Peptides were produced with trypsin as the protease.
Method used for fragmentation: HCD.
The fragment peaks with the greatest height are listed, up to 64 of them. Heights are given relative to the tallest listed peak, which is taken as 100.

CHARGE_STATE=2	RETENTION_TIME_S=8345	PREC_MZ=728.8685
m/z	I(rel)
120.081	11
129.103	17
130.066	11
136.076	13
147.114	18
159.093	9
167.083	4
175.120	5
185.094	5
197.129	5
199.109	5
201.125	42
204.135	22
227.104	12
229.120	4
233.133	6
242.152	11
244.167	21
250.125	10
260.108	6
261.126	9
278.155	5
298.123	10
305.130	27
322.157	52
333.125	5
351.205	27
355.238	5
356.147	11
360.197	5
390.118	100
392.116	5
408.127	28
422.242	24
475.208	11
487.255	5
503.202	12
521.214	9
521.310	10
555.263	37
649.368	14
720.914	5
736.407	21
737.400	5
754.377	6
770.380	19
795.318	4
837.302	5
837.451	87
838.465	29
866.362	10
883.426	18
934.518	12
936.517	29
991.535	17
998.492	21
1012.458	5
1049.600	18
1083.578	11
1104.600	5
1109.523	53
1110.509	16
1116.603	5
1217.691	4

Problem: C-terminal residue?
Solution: That is lysine (K).

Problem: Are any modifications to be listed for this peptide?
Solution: Yes. Reportable: oxidation on M3.

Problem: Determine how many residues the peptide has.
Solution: Its length is 14 residues.

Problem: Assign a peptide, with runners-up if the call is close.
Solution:
1. EMM[Oxidation]LVTSGAVAFGK [good]

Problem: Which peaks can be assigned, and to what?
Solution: {"120.081": "F immonium", "129.103": "y(1)-18", "147.114": "y(1)", "201.125": "internal VT", "204.135": "y(2)", "233.133": "internal M[Oxidation]L-28", "242.152": "internal AVA", "261.126": "internal M[Oxidation]L", "351.205": "y(3)", "360.197": "internal M[Oxidation]LV", "390.118": "b(3)-18", "408.127": "b(3)", "422.242": "y(4)", "503.202": "b(4)-18", "521.214": "b(4)", "521.310": "y(5)", "649.368": "y(7)", "736.407": "y(8)", "837.451": "y(9)", "936.517": "y(10)", "1049.600": "y(11)"}

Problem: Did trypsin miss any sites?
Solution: Missed sites: 0.